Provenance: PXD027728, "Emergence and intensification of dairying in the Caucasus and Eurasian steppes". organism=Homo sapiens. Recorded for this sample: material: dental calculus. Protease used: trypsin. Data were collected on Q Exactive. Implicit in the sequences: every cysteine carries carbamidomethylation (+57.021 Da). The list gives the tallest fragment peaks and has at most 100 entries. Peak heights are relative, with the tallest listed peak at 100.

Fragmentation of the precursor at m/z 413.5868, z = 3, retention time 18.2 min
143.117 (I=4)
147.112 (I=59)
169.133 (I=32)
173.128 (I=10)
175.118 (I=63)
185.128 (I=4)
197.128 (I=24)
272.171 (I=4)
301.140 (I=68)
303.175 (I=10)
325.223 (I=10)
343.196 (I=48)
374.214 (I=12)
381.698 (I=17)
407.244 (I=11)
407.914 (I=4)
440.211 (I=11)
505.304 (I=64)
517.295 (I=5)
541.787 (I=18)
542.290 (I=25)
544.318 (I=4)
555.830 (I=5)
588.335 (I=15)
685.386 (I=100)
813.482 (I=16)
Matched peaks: y1 147.112, y5 588.335, y6 685.386, y6++ 343.196, y7 813.482, y7++ 407.244, y10++ 555.830, prec-NH3+++ 407.914, int(VKP) 325.223
Candidate: KPTVKPKSPEK [almost certain]
Mods: none | Calculated mass: 1237.7394 Da | Mass error: -0.7 ppm | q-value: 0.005 | Observed mass: 1237.739 Da | Residues the ladder does not order: P2-V4, K7-E10